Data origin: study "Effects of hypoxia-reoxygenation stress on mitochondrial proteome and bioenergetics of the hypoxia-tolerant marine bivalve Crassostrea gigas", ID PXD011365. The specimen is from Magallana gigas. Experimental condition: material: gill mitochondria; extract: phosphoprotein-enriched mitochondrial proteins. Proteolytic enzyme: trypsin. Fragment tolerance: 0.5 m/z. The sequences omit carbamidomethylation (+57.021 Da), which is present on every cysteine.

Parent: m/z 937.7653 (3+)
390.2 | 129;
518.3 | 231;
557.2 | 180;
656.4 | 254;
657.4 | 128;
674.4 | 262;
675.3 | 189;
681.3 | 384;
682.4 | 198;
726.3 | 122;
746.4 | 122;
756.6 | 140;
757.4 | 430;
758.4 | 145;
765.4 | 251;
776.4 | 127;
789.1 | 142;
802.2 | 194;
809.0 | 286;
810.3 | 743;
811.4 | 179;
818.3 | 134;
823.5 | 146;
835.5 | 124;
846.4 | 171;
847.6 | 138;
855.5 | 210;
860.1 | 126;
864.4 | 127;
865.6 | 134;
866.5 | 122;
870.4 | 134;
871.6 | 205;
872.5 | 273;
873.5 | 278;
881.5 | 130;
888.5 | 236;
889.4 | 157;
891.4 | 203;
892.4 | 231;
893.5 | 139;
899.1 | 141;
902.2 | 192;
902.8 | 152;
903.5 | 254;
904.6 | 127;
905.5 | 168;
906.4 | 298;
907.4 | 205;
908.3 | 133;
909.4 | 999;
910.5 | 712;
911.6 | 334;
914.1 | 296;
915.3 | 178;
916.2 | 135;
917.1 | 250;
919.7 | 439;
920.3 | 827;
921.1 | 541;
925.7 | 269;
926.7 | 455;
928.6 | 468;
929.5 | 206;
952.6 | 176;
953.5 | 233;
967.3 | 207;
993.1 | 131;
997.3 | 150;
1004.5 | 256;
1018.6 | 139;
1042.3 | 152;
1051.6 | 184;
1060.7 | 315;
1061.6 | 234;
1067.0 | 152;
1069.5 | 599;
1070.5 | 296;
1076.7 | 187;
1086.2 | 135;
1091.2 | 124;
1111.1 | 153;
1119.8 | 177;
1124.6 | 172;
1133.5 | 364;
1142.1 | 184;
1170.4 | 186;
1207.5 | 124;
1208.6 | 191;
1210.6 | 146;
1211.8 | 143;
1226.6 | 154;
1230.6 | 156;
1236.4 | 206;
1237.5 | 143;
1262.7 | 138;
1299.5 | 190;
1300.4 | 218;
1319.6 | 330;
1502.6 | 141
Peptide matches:
#1 ETQTDVTMYTEYLNNVVEYQTNR: 0.99
Modified residues: none | Molecular formula: C120H183N31O45S | Calculated monoisotopic mass: 2810.2705 Da | Precursor mass error: +1.3 ppm | Matched intensity: 32% | Bonds covered: 11 of 22 | From protein: VWFA domain-containing protein (A0A8W8JZU7) | Precursor neutral mass: 2810.274 Da
Ions assigned:
mz,ion
390.2,y3
518.3,y4
557.2,b5-H2O
656.4,b6-H2O
657.4,b6-H2O isotope
674.4,b6
681.3,y5
682.4,y5 isotope
810.3,y6
811.4,y6 isotope
888.5,b8-H2O
889.4,b8-H2O isotope
906.4,b8
907.4,b8 isotope
909.4,y7
910.5,y7 isotope
953.5,y15^2+
1060.7,y17-H2O^2+
1069.5,b9 or y17^2+
1170.4,b10
1236.4,y10
1237.5,y10 isotope
1299.5,b11
1319.6,b22^2+